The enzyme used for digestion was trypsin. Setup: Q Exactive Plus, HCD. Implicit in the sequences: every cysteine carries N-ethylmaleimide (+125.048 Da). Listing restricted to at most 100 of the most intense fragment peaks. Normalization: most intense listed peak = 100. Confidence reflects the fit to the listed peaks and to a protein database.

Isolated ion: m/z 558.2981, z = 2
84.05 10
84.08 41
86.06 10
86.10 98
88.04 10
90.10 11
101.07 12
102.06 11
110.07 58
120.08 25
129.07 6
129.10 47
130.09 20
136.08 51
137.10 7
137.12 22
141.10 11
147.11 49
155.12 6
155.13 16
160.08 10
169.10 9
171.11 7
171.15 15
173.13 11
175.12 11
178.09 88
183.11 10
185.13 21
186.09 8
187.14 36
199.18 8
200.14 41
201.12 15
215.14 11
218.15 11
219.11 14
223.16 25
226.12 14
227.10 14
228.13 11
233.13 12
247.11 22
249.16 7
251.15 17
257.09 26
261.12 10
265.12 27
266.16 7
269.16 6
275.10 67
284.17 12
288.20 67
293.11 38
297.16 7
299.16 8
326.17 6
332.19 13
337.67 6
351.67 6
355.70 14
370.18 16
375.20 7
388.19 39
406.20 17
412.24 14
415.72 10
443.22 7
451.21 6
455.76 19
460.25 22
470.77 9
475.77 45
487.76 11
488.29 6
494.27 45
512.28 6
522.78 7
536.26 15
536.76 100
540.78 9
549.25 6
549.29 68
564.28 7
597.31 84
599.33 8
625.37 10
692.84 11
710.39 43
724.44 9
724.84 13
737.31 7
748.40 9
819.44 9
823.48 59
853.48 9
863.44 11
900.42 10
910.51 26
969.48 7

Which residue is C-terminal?
K (lysine).

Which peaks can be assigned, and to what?
y1 147.11 | y3 375.20 | y4 488.29 | y6 748.40 | y7 819.44 | y9++ 494.27 | y10++ 522.78 | b2 129.07 | b3 226.12 | b4 297.16 | b10 969.48 | y1-H2O 129.10 | y1-NH3 130.09 | a2 101.07 | a4 269.16 | prec-H2O++ 549.29 | imm K-NH3 84.08 | imm L/I 86.10

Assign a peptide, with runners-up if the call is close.
AGPAAM(+15.99)ILNNK
Estimated probability: 0.99

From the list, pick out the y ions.
y1, y3, y4, y6, y7, y9 and y10.